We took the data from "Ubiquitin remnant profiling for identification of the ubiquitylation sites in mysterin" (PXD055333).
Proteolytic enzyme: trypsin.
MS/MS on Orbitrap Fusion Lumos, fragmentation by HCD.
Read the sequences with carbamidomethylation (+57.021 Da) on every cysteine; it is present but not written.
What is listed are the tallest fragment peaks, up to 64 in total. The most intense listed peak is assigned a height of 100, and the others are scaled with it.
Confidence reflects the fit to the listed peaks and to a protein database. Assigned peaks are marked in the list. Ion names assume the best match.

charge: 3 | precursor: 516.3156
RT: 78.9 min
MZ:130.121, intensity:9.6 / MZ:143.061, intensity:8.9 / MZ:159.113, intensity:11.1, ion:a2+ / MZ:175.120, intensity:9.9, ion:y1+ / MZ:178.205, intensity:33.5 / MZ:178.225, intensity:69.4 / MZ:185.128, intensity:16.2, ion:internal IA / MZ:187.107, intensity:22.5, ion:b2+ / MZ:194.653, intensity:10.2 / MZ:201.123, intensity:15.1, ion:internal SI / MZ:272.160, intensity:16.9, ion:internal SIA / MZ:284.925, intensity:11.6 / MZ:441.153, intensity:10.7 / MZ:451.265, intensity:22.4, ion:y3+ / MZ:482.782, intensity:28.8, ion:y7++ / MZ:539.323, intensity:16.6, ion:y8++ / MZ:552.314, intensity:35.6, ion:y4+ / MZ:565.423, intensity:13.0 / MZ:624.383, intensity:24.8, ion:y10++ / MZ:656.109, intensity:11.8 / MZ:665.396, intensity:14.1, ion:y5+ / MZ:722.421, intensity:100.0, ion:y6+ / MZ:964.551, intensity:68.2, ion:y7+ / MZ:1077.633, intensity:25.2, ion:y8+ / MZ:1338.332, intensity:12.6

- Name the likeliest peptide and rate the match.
  VSIAVIK(+114.04)GLTYLR, probability 99%

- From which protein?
  Dual specificity mitogen-activated protein kinase kinase 1 (MAP2K1, Q02750), residues 169 to 181.

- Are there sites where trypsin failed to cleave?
  None were missed.